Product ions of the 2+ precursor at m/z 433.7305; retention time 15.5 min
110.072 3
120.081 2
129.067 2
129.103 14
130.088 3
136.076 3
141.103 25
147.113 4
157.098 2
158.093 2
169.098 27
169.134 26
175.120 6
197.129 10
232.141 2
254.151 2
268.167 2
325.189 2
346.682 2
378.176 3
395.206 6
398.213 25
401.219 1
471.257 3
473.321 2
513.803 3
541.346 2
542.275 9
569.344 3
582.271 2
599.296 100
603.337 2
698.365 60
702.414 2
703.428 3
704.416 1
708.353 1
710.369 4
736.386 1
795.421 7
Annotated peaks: y5 599.296, y6 698.365, b2 169.098, internal PV-CO 169.134, a2 141.103, y7++ 398.213, internal VG-CO 129.103, internal PV 197.129, y4 542.275, y7 795.421, y3 395.206, y1 175.120, y3-NH3 378.176, imm Y 136.076, b3 268.167, internal PVG 254.151, imm F 120.081, y5-NH3 582.271, y2 232.141, internal VG 157.098, y1-NH3 158.093, b4 325.189, internal PVGF 401.219
First choice: APVGFYGR
Certainty: almost certain, 99%
Other contenders: none in contention
Chemical formula: C41H59N11O10; Monoisotopic mass: 865.4446 Da; Precursor mass error: +2.1 ppm; Explained intensity: 89%; Organism: Acididesulfobacillus acetoxydans; Residues the ladder does not order: none

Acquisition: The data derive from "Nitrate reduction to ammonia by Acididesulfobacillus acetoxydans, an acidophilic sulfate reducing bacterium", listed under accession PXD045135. The sample was sourced from Acididesulfobacillus acetoxydans. Experimental condition: strain: DSM 29876; material: cells; medium: anoxic basal medium with glycerol and yeast extract; time: mid-exponential phase; treatment: nitrate as electron acceptor (20 mM nitrate). For digestion, trypsin was used. Acquisition details: instrument Orbitrap Exploris 480, fragmentation HCD.